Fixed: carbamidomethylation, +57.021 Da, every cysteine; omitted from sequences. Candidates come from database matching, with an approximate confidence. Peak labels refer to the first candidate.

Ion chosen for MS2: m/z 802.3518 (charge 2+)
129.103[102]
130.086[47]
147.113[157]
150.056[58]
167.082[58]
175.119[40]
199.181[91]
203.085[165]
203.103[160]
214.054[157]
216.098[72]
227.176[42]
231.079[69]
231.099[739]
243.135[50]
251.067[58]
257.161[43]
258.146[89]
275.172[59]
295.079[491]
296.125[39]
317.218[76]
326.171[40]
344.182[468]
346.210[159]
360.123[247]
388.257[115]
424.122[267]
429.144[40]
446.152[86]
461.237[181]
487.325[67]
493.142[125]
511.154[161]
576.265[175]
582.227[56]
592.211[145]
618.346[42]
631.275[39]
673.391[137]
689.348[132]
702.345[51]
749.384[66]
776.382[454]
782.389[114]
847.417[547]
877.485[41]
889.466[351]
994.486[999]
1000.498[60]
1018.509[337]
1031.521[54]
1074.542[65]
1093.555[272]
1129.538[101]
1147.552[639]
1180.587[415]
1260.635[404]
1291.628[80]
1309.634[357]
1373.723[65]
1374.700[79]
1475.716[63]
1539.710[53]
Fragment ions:
mz,ion
147.113,y1 +K
275.172,y2 +Q
346.210,y3 +A
461.237,y4 +D
576.265,y5 +D
689.348,y6 +L
776.382,y7 +S
847.417,y8 +A
994.486,y9 +F
1093.555,y10 +V
1180.587,y11 +S
1309.634,y12 +E
295.079,b2 +M(ox)M(ox)
424.122,b3 +E
511.154,b4 +S
129.103,y1-H2O
130.086,y1-NH3
257.161,y2-H2O
258.146,y2-NH3
1291.628,y12-H2O
231.079,b2-CH4SO
360.123,b3-CH4SO
493.142,b4-H2O
592.211,b5-H2O
Potential peptides:
  M(ox)M(ox)ESVFASLDDAQK (very high, 99%)
Calculated monoisotopic mass: 1602.6906 Da; Mass error: -0.9 ppm; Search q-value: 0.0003; Precursor neutral mass: 1602.689 Da; Stretches of unproven order: none

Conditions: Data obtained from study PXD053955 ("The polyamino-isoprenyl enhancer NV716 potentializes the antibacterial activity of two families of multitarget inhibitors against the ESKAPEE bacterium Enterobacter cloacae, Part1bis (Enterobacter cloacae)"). The specimen is from Enterobacter cloacae. Sample conditions: strain: ATCC 23355; material: cell lysate; extract: streptavidin enrichment of click-labelled proteins. The proteins underwent trypsin digestion. Acquisition instrument: Q Exactive Plus. Processing: isotope clusters collapsed and converted to charge 1; other peaks left as measured.